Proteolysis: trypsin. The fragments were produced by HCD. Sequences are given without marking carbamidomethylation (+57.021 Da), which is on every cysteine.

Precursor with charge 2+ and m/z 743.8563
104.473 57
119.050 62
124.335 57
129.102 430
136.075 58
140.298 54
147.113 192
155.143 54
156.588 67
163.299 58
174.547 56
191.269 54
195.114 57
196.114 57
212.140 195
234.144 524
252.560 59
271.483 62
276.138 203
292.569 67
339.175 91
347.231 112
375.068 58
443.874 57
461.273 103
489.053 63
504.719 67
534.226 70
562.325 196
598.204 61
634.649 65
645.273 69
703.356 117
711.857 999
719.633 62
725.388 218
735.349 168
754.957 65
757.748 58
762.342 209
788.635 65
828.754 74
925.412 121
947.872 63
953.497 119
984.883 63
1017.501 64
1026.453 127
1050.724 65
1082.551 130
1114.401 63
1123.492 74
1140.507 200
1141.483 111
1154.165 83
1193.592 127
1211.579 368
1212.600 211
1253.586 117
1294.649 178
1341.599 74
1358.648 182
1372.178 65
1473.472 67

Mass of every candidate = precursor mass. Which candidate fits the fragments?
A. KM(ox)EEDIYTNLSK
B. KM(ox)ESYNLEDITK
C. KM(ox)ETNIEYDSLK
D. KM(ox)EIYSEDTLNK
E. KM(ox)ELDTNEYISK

KM(ox)EEDIYTNLSK, listed as A.

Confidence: 99%
Peaks accounted for:
- y1-H2O, 129.102
- imm Y, 136.075
- y1, 147.113
- b2-CH4SO, 212.140
- y2, 234.144
- b2, 276.138
- y3, 347.231
- y4, 461.273
- b8-H2O²⁺, 504.719
- b4, 534.226
- y5, 562.325
- y6, 725.388
- precursor-NH3²⁺, 735.349
- b6, 762.342
- b7, 925.412
- y8, 953.497
- b8, 1026.453
- y9, 1082.551
- b9, 1140.507
- y10-H2O, 1193.592
- y10, 1211.579
- b10, 1253.586
- y11-NH3, 1341.599
- y11, 1358.648